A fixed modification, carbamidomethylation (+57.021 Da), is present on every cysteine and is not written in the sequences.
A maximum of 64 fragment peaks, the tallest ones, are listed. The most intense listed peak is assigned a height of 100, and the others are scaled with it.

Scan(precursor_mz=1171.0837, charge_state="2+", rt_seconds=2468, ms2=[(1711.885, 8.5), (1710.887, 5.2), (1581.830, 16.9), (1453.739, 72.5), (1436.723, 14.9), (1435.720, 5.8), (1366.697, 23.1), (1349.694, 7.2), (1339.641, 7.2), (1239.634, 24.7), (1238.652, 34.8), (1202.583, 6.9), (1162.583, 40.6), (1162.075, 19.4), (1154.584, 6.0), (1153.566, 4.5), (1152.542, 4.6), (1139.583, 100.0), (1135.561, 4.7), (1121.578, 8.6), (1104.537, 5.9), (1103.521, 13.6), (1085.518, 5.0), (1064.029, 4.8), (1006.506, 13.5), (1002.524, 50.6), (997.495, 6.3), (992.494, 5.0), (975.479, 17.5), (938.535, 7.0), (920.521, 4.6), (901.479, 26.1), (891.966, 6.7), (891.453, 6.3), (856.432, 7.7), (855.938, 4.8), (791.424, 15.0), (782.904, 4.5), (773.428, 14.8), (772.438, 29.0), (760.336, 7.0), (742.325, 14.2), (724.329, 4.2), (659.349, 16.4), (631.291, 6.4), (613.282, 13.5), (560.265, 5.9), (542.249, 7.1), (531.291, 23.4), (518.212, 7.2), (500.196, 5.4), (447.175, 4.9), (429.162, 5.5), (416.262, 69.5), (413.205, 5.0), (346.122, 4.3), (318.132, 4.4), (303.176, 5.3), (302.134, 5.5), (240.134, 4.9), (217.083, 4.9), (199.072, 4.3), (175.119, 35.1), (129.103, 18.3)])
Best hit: LTDTEAEKSQVHTELQDLQR
Certainty: confident
Competing matches: none in contention
Modified residues: none; Matched intensity: 86%; Cleavages seen: 17 of 19; Protein's organism: Homo sapiens
What each peak is:
ion	m/z
y1	175.119
int(TD-H2O)	199.072
int(TD)	217.083
int(TEA)	302.134
y2	303.176
int(TDT)	318.132
int(DTE)	346.122
b4-H2O	413.205
y3	416.262
int(TDTE)	447.175
y4	531.291
b5-H2O	542.249
b5	560.265
b6-H2O	613.282
b6	631.291
y5	659.349
b7-H2O	742.325
b7	760.336
y6	772.438
y13-NH3^2+	782.904
y13^2+	791.424
y14^2+	855.938
y14^2+ isotope	856.432
y15^2+	891.453
y7	901.479
b9	975.479
y17-H2O^2+	997.495
y8	1002.524
y17^2+	1006.506
y18^2+	1064.029
b10-H2O	1085.518
b10	1103.521
y9-H2O	1121.578
y9	1139.583
prec-H2O^2+	1162.075
prec-NH3^2+	1162.583
b11	1202.583
y10	1238.652
b12	1339.641
y11-NH3	1349.694
y11	1366.697
y12-H2O	1435.720
y12-NH3	1436.723
y12	1453.739
y13	1581.830
y14	1710.887
y14 isotope	1711.885

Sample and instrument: In terms of species, the sample is from Homo sapiens. The sample: material: purified centrosomes; extract: centrosome fraction; method: nanoLC-MS/MS, Q Exactive. Protease for the digest: trypsin. Fragmentation by HCD.